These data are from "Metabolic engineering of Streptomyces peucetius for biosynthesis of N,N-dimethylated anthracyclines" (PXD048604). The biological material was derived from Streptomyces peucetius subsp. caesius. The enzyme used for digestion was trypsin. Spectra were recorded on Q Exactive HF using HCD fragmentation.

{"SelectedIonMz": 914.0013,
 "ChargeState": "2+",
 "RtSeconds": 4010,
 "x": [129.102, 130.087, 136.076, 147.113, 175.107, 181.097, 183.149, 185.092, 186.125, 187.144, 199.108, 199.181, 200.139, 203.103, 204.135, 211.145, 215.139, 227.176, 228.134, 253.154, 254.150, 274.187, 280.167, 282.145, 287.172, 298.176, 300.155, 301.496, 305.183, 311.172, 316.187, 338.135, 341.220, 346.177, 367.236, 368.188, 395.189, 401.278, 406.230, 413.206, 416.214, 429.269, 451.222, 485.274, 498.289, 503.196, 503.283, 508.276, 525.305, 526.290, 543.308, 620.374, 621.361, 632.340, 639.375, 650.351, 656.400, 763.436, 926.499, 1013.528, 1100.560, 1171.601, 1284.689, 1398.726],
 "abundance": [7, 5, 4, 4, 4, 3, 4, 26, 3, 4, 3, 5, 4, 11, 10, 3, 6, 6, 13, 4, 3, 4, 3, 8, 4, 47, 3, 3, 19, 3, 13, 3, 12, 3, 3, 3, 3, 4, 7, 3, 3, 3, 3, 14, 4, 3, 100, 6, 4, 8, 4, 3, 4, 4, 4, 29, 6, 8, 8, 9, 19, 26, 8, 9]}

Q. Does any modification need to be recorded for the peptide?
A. No, none.

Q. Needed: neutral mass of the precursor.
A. The value is 1825.988 Da, the product of (m/z − 1.00728) and 2.

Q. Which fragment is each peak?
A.
147.113 y1
204.135 y2
305.183 y3
406.230 y4
503.283 y5
650.351 y6
763.436 y7
926.499 y8
1013.528 y9
1100.560 y10
1171.601 y11
1284.689 y12
1398.726 y13
203.103 b2
316.187 b3
429.269 b4
656.400 b6
129.102 y1-H2O
130.087 y1-NH3
186.125 y2-H2O
287.172 y3-H2O
485.274 y5-H2O
632.340 y6-H2O
185.092 b2-H2O
298.176 b3-H2O
525.305 b5-H2O
526.290 b5-NH3
639.375 b6-NH3
175.107 a2
401.278 a4
181.097 internal-PT-H2O
187.144 internal-TL-CO
199.108 internal-PT
199.181 internal-LL-CO
200.139 internal-LN-CO
215.139 internal-TL
227.176 internal-LL
228.134 internal-LN
282.145 internal-PTT-H2O
300.155 internal-PTT
338.135 internal-SSY
341.220 internal-LLN
346.177 internal-FPT
451.222 internal-SSYL
136.076 imm Y

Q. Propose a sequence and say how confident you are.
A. TTLLNLASSYLFPTTGK
Estimated probability: 0.99
Not ruled out: none in contention

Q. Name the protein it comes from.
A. ABC transporter ATP-binding protein (OGH68_07805, A0ABY6I341), residues 44 to 60.

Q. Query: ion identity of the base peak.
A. The peak at m/z 503.283 is assigned to y5, which represents the last 5 residues (PTTGK), charge 1+.

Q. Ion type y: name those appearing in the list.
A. y1, y2, y3, y4, y5, y6, y7, y8, y9, y10, y11, y12 and y13.